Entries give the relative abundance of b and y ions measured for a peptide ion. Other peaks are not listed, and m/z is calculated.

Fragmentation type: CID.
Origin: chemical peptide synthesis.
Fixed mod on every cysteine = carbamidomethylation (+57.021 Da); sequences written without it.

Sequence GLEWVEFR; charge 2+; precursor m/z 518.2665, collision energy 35
peak(171.113, 22) (b2)
peak(175.119, 5) (y1)
peak(300.155, 20) (b3)
peak(322.187, 45) (y2)
peak(368.692, 3) (y5(2+))
peak(433.214, 48) (y6(2+))
peak(451.230, 79) (y3)
peak(486.235, 38) (b4)
peak(489.756, 18) (y7(2+))
peak(550.298, 75) (y4)
peak(585.303, 46) (b5)
peak(714.346, 24) (b6)
peak(736.378, 100) (y5)
peak(861.414, 7) (b7)
peak(865.420, 31) (y6)

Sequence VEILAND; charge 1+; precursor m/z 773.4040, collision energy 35
peak(229.118, 7) (b2)
peak(248.088, 5) (y2)
peak(319.125, 6) (y3)
peak(342.202, 34) (b3)
peak(432.209, 29) (y4)
peak(455.286, 44) (b4)
peak(526.324, 100) (b5)
peak(545.293, 43) (y5)
peak(640.366, 59) (b6)
peak(674.336, 2) (y6)

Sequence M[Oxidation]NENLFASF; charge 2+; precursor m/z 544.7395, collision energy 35
peak(166.086, 48) (y1)
peak(253.118, 43) (y2)
peak(262.086, 1) (b2)
peak(324.155, 37) (y3)
peak(391.128, 3) (b3)
peak(471.224, 97) (y4)
peak(505.171, 4) (b4)
peak(584.308, 3) (y5)
peak(618.255, 100) (b5)
peak(765.324, 100) (b6)
peak(827.393, 4) (y7)
peak(836.361, 60) (b7)
peak(923.393, 88) (b8)

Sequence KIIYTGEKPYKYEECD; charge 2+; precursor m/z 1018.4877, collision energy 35
peak(294.075, 3) (y2)
peak(355.270, 5) (b3)
peak(423.118, 4) (y3)
peak(518.334, 12) (b4)
peak(552.161, 5) (y4)
peak(619.381, 9) (b5)
peak(661.379, 2) (b11(2+))
peak(676.403, 6) (b6)
peak(680.790, 2) (y10(2+))
peak(715.224, 12) (y5)
peak(742.911, 7) (b12(2+))
peak(759.824, 4) (y12(2+))
peak(805.445, 33) (b7)
peak(807.432, 19) (b13(2+))
peak(841.356, 10) (y13(2+))
peak(843.319, 22) (y6)
peak(871.954, 71) (b14(2+))
peak(897.898, 56) (y14(2+))
peak(933.540, 73) (b8)
peak(951.969, 86) (b15(2+))
peak(954.440, 29) (y15(2+))
peak(1006.382, 3) (y7)
peak(1030.593, 2) (b9)
peak(1103.435, 100) (y8)
peak(1193.656, 19) (b10)
peak(1231.530, 34) (y9)
peak(1321.751, 36) (b11)
peak(1360.573, 6) (y10)
peak(1417.594, 34) (y11)
peak(1484.815, 18) (b12)
peak(1518.642, 30) (y12)
peak(1613.857, 19) (b13)
peak(1681.705, 25) (y13)
peak(1742.900, 7) (b14)
peak(1794.789, 7) (y14)
peak(1907.873, 1) (y15)

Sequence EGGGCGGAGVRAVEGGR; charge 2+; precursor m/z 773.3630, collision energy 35
peak(289.162, 19) (y3)
peak(418.204, 6) (y4)
peak(486.273, 3) (y10(2+))
peak(515.230, 2) (b12(2+))
peak(517.273, 5) (y5)
peak(518.166, 1) (b6)
peak(543.294, 5) (y12(2+))
peak(588.310, 13) (y6)
peak(623.309, 3) (y13(2+))
peak(629.286, 4) (b14(2+))
peak(651.820, 3) (y14(2+))
peak(680.331, 8) (y15(2+))
peak(686.307, 2) (b16(2+))
peak(708.842, 100) (y16(2+))
peak(744.411, 5) (y7)
peak(900.501, 2) (y9)
peak(958.416, 6) (b11)
peak(1029.453, 3) (b12)
peak(1128.521, 8) (b13)
peak(1257.564, 32) (b14)
peak(1371.607, 5) (b16)

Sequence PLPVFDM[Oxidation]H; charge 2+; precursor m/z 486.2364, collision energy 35
peak(156.077, 4) (y1)
peak(211.144, 29) (b2)
peak(303.112, 4) (y2)
peak(308.197, 1) (b3)
peak(381.168, 50) (y6(2+))
peak(407.265, 4) (b4)
peak(418.139, 2) (y3)
peak(437.710, 3) (y7(2+))
peak(554.334, 1) (b5)
peak(565.208, 6) (y4)
peak(664.276, 3) (y5)
peak(669.361, 5) (b6)
peak(761.329, 100) (y6)
peak(816.396, 3) (b7)

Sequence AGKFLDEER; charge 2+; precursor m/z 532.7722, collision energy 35
peak(175.119, 7) (y1)
peak(257.161, 10) (b3)
peak(304.162, 30) (y2)
peak(404.229, 35) (b4)
peak(433.204, 53) (y3)
peak(468.743, 48) (y7(2+))
peak(497.254, 19) (y8(2+))
peak(517.313, 20) (b5)
peak(548.231, 32) (y4)
peak(632.340, 40) (b6)
peak(661.315, 67) (y5)
peak(761.383, 18) (b7)
peak(808.384, 100) (y6)
peak(890.425, 6) (b8)
peak(936.479, 1) (y7)